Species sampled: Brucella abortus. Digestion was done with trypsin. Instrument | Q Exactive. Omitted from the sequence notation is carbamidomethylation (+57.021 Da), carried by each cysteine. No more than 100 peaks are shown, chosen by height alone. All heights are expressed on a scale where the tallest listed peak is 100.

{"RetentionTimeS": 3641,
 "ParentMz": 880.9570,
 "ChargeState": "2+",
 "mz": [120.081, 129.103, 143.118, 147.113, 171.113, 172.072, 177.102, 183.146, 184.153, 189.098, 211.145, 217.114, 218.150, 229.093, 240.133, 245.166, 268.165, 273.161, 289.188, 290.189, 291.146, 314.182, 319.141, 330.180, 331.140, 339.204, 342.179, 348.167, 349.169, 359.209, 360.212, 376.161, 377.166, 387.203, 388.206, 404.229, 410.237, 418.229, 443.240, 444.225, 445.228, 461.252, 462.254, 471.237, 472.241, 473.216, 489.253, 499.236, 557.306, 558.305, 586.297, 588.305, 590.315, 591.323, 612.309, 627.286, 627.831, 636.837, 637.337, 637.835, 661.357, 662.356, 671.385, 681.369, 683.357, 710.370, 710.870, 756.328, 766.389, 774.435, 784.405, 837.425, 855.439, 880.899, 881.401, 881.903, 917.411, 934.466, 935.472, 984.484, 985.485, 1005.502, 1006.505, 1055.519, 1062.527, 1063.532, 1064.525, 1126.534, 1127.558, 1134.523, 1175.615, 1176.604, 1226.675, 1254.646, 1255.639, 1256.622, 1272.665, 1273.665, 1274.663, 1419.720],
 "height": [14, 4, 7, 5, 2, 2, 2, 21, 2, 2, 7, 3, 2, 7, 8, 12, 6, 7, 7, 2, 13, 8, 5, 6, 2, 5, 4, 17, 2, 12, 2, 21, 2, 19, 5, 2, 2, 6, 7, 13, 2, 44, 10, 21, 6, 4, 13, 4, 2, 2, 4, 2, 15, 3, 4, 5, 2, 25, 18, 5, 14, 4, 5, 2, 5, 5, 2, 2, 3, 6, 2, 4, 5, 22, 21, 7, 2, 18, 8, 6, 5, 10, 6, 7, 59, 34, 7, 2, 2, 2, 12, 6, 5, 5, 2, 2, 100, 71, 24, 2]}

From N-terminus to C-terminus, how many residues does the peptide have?
19 residues long.

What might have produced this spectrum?
GIGGGFPIGACLATAEAAK (99%)

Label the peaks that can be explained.
- 120.08: imm. F
- 129.10: y1-H2O
- 143.12: a2
- 147.11: y1
- 171.11: b2
- 172.07: internal GGG
- 211.15: internal PI
- 218.15: y2
- 268.17: internal PIG
- 289.19: y3
- 290.19: y3 M+1
- 314.18: a5
- 319.14: internal GGGF
- 339.20: internal PIGA
- 342.18: b5
- 418.23: y4
- 461.25: a6
- 462.25: a6 M+1
- 471.24: b6-H2O
- 472.24: b6-H2O M+1
- 489.25: b6
- 499.24: internal PIGAC
- 558.31: a7
- 586.30: b7
- 588.31: y12^2
- 590.32: y6
- 591.32: y6 M+1
- 627.83: y13-H2O^2
- 636.84: y13^2
- 637.34: y13^2 M+1
- 637.84: y13^2 M+2
- 661.36: y7
- 662.36: y7 M+1
- 681.37: b8-H2O
- 710.37: y14^2
- 710.87: y14^2 M+1
- 774.44: y8
- 934.47: y9
- 935.47: y9 M+1
- 1005.50: y10
- 1006.51: y10 M+1
- 1062.53: y11
- 1063.53: y11 M+1
- 1175.62: y12
- 1254.65: b14-H2O
- 1255.64: b14-H2O M+1
- 1419.72: y14

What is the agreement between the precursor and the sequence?
With a calculated m/z of 880.9536, the error comes to +3.8 ppm.

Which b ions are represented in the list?
b2, b5, b6 and b7.